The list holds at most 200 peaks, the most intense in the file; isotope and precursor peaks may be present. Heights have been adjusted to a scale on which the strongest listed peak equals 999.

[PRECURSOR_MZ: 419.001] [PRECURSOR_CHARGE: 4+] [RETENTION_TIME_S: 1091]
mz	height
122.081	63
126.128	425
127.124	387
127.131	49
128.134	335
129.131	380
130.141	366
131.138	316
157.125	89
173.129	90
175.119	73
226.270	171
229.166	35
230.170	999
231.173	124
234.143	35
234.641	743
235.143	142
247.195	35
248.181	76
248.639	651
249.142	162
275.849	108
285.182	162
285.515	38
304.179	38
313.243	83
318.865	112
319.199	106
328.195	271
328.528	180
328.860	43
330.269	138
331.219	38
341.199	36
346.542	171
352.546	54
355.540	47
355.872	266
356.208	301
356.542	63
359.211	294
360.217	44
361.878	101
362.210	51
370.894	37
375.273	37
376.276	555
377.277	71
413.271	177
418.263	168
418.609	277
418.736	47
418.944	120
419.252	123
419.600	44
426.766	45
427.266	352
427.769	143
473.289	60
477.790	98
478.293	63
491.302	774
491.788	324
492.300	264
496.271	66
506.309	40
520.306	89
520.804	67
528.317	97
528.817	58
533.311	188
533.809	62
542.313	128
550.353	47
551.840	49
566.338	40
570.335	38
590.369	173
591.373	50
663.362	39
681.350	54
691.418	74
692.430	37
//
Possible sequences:
* (+229.16)-EHK(+229.16)ETVDK(+229.16) (confidence 0.99)
Calculated monoisotopic mass: 1671.9764 Da; Matched intensity: 62%; Backbone bonds with an ion: 7 of 7; Measured neutral mass: 1671.975 Da; Residues the ladder does not order: none
Peaks accounted for: 126.128: reporter, 127.124: reporter, 127.131: reporter, 128.134: reporter, 129.131: reporter, 130.141: reporter, 131.138: reporter, 230.170: whole tag, 231.173: whole tag M+1, 248.639: b2^2, 249.142: b2^2 M+1, 285.182: b3^3, 285.515: b3^3 M+1, 328.195: b4^3, 328.528: b4^3 M+1, 328.860: b4^3 M+2, 331.219: a1, 359.211: b1, 360.217: b1 M+1, 361.878: b5^3, 362.210: b5^3 M+1, 376.276: y1, 377.277: y1 M+1, 427.266: b3^2, 427.769: b3^2 M+1, 473.289: y2-H2O, 491.302: y2, 491.788: b4^2, 496.271: b2, 533.311: b5-H2O^2, 533.809: b5-H2O^2 M+1, 542.313: b5^2, 590.369: y3, 591.373: y3 M+1, 691.418: y4

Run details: The analysed material came from Homo sapiens. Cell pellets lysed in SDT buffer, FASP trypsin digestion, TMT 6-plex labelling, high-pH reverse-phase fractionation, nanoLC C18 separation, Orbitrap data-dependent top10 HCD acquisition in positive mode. Recorded for this sample: strain: SaOS-2; material: osteosarcoma cells; tmt mix: MST4 overexpression and empty vector control, three replicates each. Proteolysis was carried out with trypsin. These are HCD spectra acquired on Orbitrap Fusion.